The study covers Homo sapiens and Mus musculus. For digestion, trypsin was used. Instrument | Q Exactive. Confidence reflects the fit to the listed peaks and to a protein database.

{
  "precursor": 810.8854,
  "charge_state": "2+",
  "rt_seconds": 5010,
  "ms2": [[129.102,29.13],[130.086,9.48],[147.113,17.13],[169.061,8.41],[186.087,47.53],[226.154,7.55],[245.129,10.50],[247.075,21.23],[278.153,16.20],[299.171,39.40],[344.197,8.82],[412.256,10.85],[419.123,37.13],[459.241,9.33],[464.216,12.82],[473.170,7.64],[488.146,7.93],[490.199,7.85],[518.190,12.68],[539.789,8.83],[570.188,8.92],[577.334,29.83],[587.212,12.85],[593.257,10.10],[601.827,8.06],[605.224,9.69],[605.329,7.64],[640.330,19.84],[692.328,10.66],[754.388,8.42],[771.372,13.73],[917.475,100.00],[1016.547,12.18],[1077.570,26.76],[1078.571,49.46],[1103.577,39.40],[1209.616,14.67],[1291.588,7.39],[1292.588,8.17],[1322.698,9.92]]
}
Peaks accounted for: 147.113 is y1+ +K | 278.153 is y2+ +M | 464.216 is y4+ +GE | 593.257 is y5+ +E | 692.328 is y6+ +V | 917.475 is y8+ +PK | 459.241 is y8++ | 1016.547 is y9+ +V | 1103.577 is y10+ +S | 601.827 is y11++ +V | 419.123 is b4+ | 518.190 is b5+ +V | 605.224 is b6+ +S | 129.102 is y1-H2O+ | 130.086 is y1-NH3+ | 587.212 is b6-H2O+ | 490.199 is a5+ | 226.154 is int PK | 247.075 is int DM | 412.256 is int SVPK | 640.330 is int PKVEGE
Shortlist:
1) GDMDVSVPKVEGEMK (prob. 0.99)
Modifications: none | Chemical formula: C67H113N17O25S2 | Calculated monoisotopic mass: 1619.7535 Da | Precursor error: +1.7 ppm | Matched intensity: 56% | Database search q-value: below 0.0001 | Precursor neutral mass: 1619.756 Da